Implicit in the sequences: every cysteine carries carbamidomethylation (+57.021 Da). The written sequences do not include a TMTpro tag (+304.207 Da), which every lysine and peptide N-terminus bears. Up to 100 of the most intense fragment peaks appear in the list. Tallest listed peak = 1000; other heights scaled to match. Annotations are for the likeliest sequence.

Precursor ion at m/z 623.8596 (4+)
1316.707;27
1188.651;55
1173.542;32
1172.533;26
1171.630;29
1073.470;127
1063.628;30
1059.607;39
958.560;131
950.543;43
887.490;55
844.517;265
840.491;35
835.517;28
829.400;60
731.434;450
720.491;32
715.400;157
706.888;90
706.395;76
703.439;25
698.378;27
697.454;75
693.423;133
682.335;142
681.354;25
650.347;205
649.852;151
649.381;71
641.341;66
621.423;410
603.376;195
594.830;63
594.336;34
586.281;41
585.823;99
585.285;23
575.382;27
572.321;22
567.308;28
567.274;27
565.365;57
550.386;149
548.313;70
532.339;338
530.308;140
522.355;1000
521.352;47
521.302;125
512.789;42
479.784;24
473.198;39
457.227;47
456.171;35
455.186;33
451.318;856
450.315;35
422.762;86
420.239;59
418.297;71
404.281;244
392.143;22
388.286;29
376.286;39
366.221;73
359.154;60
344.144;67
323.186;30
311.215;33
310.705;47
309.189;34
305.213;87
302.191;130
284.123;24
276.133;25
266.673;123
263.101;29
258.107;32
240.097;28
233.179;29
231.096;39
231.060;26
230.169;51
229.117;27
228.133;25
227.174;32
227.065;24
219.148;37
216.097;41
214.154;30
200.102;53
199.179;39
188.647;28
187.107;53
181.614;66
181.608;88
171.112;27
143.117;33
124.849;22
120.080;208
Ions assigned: int VA-CO 143.117; int VA 171.112; int LL-CO 199.179; int QA 200.102; int NT 216.097; int LL 227.174; int LN 228.133; int LD 229.117; int DD 231.060; int TE 231.096; int EQ-H2O 240.097; int EQ 258.107; tag ion 305.213; y3^2 311.215; int LDD 344.144; int TEQ 359.154; a1 376.286; b1 404.281; y1 451.318; int LLDD 457.227; int NTEQ 473.198; y2 522.355; b2 532.339; a3 575.382; b3 603.376; y3 621.423; a4 703.439; y4 720.491; b4 731.434; y5 835.517; b5 844.517; y6 950.543; b6 958.560; b7 1059.607; y7 1063.628; b8-NH3 1171.630; b8 1188.651; b9 1316.707
Shortlist:
  VQAQLNTEQLLDDVVAK [firm, 99%]
Chemical formula: C97[13C]14H188N24[15N]4O35
Monoisotopic mass: 2491.4143 Da
Precursor mass error: -2.0 ppm
Share of listed intensity explained: 55%
Cleavages seen: 16 of 16
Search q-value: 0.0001
Order not fixed by the main ion series: none

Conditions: The sample material stems from Homo sapiens. Proteins were subjected to digestion with trypsin. The fragmentation method was HCD, and the measurements were made on Orbitrap Eclipse.